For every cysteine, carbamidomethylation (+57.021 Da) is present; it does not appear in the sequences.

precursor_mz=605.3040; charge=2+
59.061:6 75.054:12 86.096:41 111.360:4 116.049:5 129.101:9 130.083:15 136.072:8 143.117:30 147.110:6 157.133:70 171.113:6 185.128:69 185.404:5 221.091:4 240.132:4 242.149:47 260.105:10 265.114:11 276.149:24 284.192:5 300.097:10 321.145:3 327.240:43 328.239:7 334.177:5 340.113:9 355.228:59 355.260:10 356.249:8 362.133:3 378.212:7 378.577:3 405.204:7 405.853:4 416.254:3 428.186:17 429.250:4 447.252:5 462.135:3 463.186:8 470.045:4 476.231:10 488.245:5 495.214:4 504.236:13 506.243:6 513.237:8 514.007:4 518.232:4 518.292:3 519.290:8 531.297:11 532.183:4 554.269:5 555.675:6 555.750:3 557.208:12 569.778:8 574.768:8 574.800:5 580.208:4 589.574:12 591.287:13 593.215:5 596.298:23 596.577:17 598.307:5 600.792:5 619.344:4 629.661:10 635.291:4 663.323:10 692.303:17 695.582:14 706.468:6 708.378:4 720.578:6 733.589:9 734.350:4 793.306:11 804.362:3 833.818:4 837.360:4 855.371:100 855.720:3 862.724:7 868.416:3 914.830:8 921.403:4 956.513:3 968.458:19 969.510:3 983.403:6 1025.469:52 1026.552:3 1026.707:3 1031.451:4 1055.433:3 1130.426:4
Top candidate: ALGIYTDAEEK
Conf.: very high, 99%
Modifications: none | Formula: C53H84N12O20 | Share of listed intensity explained: 59% | Backbone bonds with an ion: 10 of 10 | Order not shown by the fragments: none
Peak assignments:
m/z 86.096: imm L/I
m/z 129.101: y1-H2O
m/z 130.083: y1-NH3
m/z 136.072: imm Y
m/z 143.117: int(LG-CO)
m/z 147.110: y1
m/z 157.133: a2
m/z 171.113: int(LG)
m/z 185.128: b2
m/z 242.149: b3
m/z 265.114: int(YT)
m/z 276.149: y2
m/z 284.192: int(LGI)
m/z 355.228: b4
m/z 405.204: y3
m/z 428.186: y7²⁺
m/z 476.231: y4
m/z 504.236: y9-H2O²⁺
m/z 513.237: y9²⁺
m/z 518.292: b5
m/z 569.778: y10²⁺
m/z 596.298: precursor-H2O²⁺
m/z 619.344: b6
m/z 692.303: y6
m/z 837.360: y7-H2O
m/z 855.371: y7
m/z 968.458: y8
m/z 1025.469: y9

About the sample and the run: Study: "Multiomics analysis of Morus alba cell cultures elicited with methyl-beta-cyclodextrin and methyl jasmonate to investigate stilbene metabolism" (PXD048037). Organism(s): Morus alba. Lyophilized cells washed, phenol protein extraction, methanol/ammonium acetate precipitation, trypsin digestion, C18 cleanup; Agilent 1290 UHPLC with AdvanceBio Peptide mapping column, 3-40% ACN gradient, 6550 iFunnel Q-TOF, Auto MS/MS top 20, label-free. Sample conditions: material: suspension culture cells; extract: total protein, phenol extraction, tryptic digest. Digestion: trypsin. Mass spectrometer 6550 iFunnel Q-TOF LC/MS, fragmentation CID.